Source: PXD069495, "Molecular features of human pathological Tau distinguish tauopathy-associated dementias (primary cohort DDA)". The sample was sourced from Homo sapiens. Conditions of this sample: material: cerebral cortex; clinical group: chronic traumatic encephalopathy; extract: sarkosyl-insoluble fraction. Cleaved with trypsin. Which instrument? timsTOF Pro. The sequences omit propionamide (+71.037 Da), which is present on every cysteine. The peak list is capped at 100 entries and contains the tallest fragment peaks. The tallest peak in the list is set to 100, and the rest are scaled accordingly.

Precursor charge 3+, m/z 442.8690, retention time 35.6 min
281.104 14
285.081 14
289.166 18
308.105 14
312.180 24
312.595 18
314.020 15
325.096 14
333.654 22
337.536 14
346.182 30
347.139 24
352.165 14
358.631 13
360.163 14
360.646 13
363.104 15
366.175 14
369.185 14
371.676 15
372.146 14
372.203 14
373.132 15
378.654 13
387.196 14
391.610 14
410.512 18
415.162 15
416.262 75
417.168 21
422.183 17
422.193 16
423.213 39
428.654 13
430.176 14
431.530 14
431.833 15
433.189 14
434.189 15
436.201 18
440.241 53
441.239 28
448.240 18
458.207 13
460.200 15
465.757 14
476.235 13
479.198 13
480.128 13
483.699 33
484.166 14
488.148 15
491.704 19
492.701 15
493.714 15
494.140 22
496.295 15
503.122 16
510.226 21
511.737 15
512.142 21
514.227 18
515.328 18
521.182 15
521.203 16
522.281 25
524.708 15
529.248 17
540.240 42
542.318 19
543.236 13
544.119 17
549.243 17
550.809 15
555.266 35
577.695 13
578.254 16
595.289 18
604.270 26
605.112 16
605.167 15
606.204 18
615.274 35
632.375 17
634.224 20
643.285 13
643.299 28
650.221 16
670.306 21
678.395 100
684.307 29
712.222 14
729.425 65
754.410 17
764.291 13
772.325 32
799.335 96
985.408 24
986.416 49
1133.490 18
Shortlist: {"PPFWDEDQHR": "99%"}
PTMs: none | Calculated mass: 1325.5789 Da | Precursor error: +4.7 ppm | Explained intensity: 19% | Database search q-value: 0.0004 | Observed mass: 1325.585 Da | Residues whose order the peaks leave open: P2-F3, H9-R10
Peaks accounted for:
799.335 → y6
440.241 → y3
423.213 → y3-NH3
555.266 → y4
615.274 → y9^2
772.325 → b6
684.307 → y5
985.408 → y7
312.180 → y2
333.654 → y5-H2O^2
643.285 → b5